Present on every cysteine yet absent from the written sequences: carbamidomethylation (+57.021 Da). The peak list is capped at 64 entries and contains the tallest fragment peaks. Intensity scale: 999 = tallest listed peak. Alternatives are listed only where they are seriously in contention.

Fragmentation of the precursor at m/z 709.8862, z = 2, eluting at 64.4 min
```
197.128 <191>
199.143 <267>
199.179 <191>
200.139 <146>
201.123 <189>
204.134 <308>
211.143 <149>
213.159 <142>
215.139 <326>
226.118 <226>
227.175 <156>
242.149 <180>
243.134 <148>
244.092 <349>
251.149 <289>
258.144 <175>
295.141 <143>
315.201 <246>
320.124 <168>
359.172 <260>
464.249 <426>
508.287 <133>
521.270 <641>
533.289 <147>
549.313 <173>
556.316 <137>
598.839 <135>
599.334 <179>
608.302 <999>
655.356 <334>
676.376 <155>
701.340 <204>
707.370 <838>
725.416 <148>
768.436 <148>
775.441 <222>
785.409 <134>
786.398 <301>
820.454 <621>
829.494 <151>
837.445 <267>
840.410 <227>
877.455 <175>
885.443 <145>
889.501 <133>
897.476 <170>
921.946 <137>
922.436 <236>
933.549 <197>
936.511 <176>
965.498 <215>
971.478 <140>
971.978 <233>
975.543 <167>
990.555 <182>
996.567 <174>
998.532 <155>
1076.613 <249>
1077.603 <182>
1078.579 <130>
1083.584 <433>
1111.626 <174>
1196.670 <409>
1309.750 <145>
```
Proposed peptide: DQVTSLVALYGPR
ID confidence: 0.90
Mods: none; Molecular formula: C63H103N17O20; Share of listed intensity explained: 7%; Bonds covered: 5 of 12; From protein: Fructose-bisphosphatase (PTTT1_LOCUS241, A0A8J9SWP9); Protein positions: 78-90; Order taken from the database: D1-Q2, S5-L6, A8-R13
Ion assignments:
b2	244.092
y10	1076.613
y7	775.441
y9	975.543
y6	676.376

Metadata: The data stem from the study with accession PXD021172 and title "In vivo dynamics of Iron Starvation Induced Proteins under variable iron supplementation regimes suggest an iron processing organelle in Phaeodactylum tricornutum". Species: Phaeodactylum tricornutum. Conditions of this sample: material: cells. Proteins were cut into peptides with trypsin. Measurements were performed with Q Exactive Plus as the instrument.